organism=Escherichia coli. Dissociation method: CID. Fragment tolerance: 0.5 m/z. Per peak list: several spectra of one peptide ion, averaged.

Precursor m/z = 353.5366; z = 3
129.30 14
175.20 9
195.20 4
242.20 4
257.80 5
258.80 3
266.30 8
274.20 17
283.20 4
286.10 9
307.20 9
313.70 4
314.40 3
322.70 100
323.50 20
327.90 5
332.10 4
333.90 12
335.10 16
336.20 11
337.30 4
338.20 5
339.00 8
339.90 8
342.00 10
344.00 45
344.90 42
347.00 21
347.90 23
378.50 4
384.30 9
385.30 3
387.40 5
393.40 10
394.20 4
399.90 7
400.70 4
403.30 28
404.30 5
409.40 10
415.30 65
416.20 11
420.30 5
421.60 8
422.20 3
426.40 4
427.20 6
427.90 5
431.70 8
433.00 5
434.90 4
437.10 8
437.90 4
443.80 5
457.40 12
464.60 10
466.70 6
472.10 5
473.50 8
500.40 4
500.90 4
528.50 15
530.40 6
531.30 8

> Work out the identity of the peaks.
322.70 = y5^2; 415.30 = b3; 403.30 = y3; 347.90 = precursor-18^3; 274.20 = y2; 416.20 = b3 M+1; 393.40 = b6^2; 175.20 = y1; 384.30 = b6-18^2; 531.30 = y4; 404.30 = y3 M+1

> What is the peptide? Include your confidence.
  REEIKEVR (secure)

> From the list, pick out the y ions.
y1, y2, y3, y4 and y5.

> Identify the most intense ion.
m/z 322.70 represents y5^2, namely the last 5 residues (IKEVR), charge 2+.

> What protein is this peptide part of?
Elongation factor G (fusA, P0A6M8), residues 371 to 378.